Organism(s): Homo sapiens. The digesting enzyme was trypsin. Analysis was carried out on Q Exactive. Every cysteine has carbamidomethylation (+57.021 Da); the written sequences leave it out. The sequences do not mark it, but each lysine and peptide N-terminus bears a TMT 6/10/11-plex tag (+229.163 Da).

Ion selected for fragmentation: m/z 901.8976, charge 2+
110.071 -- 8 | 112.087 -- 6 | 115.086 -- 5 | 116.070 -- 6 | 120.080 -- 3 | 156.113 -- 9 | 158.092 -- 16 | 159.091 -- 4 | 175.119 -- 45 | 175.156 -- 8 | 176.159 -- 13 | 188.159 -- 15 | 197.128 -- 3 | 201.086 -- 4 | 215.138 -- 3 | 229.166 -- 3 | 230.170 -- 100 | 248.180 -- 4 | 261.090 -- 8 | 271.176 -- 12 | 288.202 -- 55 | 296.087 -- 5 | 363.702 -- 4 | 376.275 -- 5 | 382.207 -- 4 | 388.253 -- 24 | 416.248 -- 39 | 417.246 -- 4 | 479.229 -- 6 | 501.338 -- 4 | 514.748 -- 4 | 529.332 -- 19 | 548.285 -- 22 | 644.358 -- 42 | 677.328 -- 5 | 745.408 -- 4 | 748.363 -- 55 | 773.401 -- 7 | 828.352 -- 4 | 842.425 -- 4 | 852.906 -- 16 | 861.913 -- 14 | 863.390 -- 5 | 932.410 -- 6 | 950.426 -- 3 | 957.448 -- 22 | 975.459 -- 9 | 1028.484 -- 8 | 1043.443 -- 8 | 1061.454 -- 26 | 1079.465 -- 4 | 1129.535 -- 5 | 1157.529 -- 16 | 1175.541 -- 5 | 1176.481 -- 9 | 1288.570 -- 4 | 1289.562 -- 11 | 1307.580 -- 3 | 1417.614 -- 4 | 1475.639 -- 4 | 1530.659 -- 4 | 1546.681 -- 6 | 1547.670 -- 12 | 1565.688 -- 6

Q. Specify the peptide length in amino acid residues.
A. A total of 12 residues.

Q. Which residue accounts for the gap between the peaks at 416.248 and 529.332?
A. Difference 113.084, in line with leucine or isoleucine (L/I) (residue mass 113.084).

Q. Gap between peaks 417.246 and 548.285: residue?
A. The observed gap, 131.039, agrees with the residue mass of methionine (M), 131.040.

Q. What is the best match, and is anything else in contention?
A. WLDES[+79.9663]DAEMELR
Assignment confidence: 0.99

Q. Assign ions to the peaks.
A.
175.119 → y1
288.202 → y2
417.246 → y3
548.285 → y4
677.328 → y5
748.363 → y6
863.390 → y7
416.248 → b1
529.332 → b2
644.358 → b3
773.401 → b4
158.092 → y1-17
271.176 → y2-17
932.410 → y8-98
1061.454 → y9-98
1176.481 → y10-98
1289.562 → y11-98
842.425 → b5-98
957.448 → b6-98
1028.484 → b7-98
1157.529 → b8-98
1288.570 → b9-98
1417.614 → b10-98
388.253 → a1
501.338 → a2
745.408 → a4
852.906 → precursor-98(2+)
201.086 → internal AE
261.090 → internal EM
112.087 → Imm-R-17
159.091 → Imm-W
230.170 → tag ion

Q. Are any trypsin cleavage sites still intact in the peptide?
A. No missed cleavages.

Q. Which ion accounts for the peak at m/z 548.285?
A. The ion observed at m/z 548.285 is y4. It represents the last 4 residues (MELR), charge 1+.

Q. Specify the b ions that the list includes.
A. b1, b2, b3 and b4.